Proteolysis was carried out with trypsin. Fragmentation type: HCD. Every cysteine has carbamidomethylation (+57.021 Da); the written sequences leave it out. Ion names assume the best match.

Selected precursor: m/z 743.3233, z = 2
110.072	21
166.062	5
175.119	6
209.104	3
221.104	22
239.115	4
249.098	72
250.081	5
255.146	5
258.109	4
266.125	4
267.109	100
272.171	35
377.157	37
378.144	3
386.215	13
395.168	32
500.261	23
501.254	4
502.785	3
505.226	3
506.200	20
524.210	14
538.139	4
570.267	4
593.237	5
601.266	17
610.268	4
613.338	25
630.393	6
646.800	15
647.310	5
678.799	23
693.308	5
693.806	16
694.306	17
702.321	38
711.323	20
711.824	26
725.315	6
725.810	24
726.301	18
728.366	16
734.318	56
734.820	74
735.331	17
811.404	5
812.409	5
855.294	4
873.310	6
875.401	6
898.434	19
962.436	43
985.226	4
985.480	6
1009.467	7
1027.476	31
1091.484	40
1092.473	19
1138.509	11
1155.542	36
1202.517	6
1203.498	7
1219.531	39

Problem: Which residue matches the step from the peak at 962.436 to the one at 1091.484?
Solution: Gap of 129.048 observed, consistent with residue mass 129.043 for glutamate (E).

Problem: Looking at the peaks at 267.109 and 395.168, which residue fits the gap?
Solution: The spacing of 128.059 matches glutamine (Q), whose residue mass is 128.059.

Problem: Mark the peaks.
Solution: b2 = 267.11, p-NH3 2+ = 734.82, b2-H2O = 249.10, p-H2O 2+ = 734.32, y8 = 962.44, y9 = 1091.48, y10 = 1219.53, b3-H2O = 377.16, y10-CH4SO = 1155.54, y2 = 272.17, b3 = 395.17, y9-CH4SO = 1027.48, p-CH4SO 2+ iso1 = 711.82, y5 = 613.34, y4 = 500.26, y11 2+ = 678.80, imm(H) = 110.07, p-CH4SO 2+ = 711.32, b4-H2O = 506.20, y8-CH4SO = 898.43, y10-H2O 2+ = 601.27, y6 = 728.37, y11-CH4SO 2+ = 646.80, b4 = 524.21, y3 = 386.22, y10-NH3 = 1202.52, y7 = 875.40, y1 = 175.12, b7 = 873.31, y7-CH4SO iso1 = 812.41, b5-H2O = 593.24, y7-CH4SO = 811.40, y2-NH3 = 255.15, internal-HQ = 266.13, internal-QE = 258.11, b7-H2O = 855.29, y10 2+ = 610.27, a2 = 239.12, b3-NH3 = 378.14

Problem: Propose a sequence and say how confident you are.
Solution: EHQESM(ox)DINNPR (99%)

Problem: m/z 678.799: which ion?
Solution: m/z 678.799: y11 2+, the last 11 residues (HQESMDINNPR), charge 2+.